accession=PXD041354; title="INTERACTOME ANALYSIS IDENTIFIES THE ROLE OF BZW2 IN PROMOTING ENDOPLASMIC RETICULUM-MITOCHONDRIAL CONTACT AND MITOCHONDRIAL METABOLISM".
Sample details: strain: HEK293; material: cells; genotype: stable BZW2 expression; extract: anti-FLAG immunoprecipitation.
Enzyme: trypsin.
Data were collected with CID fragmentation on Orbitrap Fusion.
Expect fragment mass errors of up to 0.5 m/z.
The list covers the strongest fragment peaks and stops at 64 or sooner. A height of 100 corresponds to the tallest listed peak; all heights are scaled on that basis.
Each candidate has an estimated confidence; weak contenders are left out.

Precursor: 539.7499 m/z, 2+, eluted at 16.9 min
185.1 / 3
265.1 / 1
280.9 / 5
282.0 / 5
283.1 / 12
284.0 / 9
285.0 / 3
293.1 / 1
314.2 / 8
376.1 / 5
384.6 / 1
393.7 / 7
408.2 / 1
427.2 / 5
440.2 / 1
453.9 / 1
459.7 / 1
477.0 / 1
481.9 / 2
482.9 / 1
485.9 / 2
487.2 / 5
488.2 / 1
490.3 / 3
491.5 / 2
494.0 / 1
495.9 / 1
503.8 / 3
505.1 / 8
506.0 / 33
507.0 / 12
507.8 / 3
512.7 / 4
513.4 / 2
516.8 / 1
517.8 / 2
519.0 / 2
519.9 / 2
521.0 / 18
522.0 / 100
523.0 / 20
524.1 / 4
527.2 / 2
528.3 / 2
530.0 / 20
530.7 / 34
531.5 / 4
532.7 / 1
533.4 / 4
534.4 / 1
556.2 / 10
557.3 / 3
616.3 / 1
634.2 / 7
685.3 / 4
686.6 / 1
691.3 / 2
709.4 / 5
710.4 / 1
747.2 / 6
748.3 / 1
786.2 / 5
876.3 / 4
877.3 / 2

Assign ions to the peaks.
mz,ion
530.7,precursor-H2O++
556.2,y4
314.2,y2
505.1,b4-H2O
393.7,y6++
634.2,b5-H2O
747.2,b6-H2O
427.2,y3
376.1,b3-H2O
786.2,y6
876.3,b7-H2O
685.3,y5
185.1,y1
557.3,y4 isotope
877.3,b7-H2O isotope
748.3,b6-H2O isotope

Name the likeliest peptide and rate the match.
EYTEEIER(+10) (secure, 99%)

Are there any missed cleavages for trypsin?
Count: 0.

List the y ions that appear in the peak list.
y1, y2, y3, y4, y5 and y6.